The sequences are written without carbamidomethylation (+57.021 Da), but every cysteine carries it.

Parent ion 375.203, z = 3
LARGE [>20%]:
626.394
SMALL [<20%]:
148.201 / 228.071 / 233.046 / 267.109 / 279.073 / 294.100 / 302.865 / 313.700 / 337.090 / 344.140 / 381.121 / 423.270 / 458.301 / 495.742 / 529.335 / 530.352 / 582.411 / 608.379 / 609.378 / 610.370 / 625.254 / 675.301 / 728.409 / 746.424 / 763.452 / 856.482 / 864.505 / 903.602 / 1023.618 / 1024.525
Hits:
1. VCTHPAGLIR	99%
Mods: only the fixed ones; Calculated mass: 1122.5968 Da; Intensity explained: 73%; Bonds covered: 6 of 9; Protein: Ribosomal protein S14 (PDIGIT_LOCUS14378, A0A9W4USC1); Location: 86-95; Precursor neutral mass: 1122.587 Da; Stretches of unproven order: G7-R10
Fragment ions: {"y6²⁺": 313.700, "y4": 458.301, "y5": 529.335, "y6": 626.394, "y7-NH3": 746.424, "y7": 763.452, "y8": 864.505, "y9": 1024.525}

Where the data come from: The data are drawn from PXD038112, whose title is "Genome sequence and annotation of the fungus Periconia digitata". The material is from Periconia digitata. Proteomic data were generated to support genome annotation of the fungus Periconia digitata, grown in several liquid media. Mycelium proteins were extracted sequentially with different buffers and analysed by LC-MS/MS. Conditions of this sample: strain: Y3 (CNCM I-4278); material: mycelium. Enzyme: trypsin. The spectra were recorded on timsTOF Pro.